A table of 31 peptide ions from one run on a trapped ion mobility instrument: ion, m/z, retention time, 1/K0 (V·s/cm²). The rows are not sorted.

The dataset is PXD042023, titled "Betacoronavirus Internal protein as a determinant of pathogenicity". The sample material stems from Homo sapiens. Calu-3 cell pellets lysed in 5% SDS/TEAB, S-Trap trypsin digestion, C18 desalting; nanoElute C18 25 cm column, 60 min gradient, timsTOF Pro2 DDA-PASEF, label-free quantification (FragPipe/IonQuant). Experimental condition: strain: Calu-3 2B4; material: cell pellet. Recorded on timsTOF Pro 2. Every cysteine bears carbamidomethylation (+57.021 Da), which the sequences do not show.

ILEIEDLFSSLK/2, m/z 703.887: 53.9 min, 1/K0 0.987
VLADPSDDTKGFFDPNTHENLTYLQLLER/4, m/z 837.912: 48.5 min, 1/K0 0.924
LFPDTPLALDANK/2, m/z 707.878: 42.6 min, 1/K0 1.006
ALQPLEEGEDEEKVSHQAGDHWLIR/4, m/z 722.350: 35.9 min, 1/K0 0.954
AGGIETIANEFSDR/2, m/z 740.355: 39.9 min, 1/K0 1.004
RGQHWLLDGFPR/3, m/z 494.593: 35.4 min, 1/K0 0.766
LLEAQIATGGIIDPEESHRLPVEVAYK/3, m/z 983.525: 43.6 min, 1/K0 1.158
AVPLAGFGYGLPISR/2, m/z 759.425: 47.3 min, 1/K0 1.027
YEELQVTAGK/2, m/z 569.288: 27.5 min, 1/K0 0.883
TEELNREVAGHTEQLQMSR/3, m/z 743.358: 24.7 min, 1/K0 0.880
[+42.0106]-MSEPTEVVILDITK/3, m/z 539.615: 43.1 min, 1/K0 0.833
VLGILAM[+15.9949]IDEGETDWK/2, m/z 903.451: 49.1 min, 1/K0 1.120
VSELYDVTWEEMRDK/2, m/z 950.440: 39.0 min, 1/K0 1.180
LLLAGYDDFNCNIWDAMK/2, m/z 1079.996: 52.4 min, 1/K0 1.208
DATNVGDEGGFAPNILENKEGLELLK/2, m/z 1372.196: 47.9 min, 1/K0 1.366
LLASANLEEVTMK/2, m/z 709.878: 38.1 min, 1/K0 0.997
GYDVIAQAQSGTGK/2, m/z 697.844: 25.7 min, 1/K0 0.947
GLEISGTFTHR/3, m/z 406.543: 26.8 min, 1/K0 0.767
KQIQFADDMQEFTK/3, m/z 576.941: 34.8 min, 1/K0 0.822
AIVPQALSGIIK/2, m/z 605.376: 44.2 min, 1/K0 0.918
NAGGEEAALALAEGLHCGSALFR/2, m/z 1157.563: 47.5 min, 1/K0 1.344
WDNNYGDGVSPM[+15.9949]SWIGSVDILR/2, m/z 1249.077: 51.9 min, 1/K0 1.284
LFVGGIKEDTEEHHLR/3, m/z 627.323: 23.9 min, 1/K0 0.895
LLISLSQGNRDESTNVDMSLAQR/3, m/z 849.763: 40.2 min, 1/K0 1.071
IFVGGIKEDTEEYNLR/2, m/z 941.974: 35.8 min, 1/K0 1.218
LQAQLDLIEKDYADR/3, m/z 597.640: 37.7 min, 1/K0 0.836
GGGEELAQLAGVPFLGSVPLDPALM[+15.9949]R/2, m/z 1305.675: 55.2 min, 1/K0 1.334
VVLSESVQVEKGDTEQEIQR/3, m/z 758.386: 29.2 min, 1/K0 0.891
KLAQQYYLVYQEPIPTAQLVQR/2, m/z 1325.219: 43.5 min, 1/K0 1.393
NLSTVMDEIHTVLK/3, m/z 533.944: 46.7 min, 1/K0 0.796
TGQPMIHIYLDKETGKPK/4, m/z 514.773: 25.6 min, 1/K0 0.802